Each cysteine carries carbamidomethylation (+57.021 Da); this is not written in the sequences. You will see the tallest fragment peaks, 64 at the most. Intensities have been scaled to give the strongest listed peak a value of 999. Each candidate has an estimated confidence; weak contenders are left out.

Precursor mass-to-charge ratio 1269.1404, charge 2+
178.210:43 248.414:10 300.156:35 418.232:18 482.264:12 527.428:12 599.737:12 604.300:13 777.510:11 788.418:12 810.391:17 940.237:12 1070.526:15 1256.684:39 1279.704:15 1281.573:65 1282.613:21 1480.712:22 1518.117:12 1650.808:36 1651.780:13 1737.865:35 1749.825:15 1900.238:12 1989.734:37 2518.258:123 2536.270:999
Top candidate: EGIVTAGTASGISDGAGAIVLAGEEAAK, carrying a sodium ion in place of a proton (+21.982 Da) at an undetermined site
Confidence in the match: outside chance
Also possible: EGLVTAGTASGISDGAGAIVLAGEEAAK plus a sodium ion in place of a proton (+21.982 Da), site not determined, outside chance
Mass alone cannot separate the I and L versions.
Fragment annotation (first sequence):
b14 1281.573
y14 1256.684
b19 1650.808
b3 300.156
y19 1737.865
y16 1480.712
y4 418.232
y6 604.300
y8 788.418
b5-H2O 482.264

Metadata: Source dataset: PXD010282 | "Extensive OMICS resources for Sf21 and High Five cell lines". Organisms in this study: Spodoptera frugiperda and Trichoplusia ni. Experimental condition: strain: High Five; material: cells; extract: tryptic peptides, high pH reversed-phase prefractionated; method: MaxQuant Andromeda peak list, HCD FTMS. Proteolysis: trypsin. These are deconvoluted peaks, so an ion of higher charge, the precursor included, can appear at its 1+ m/z.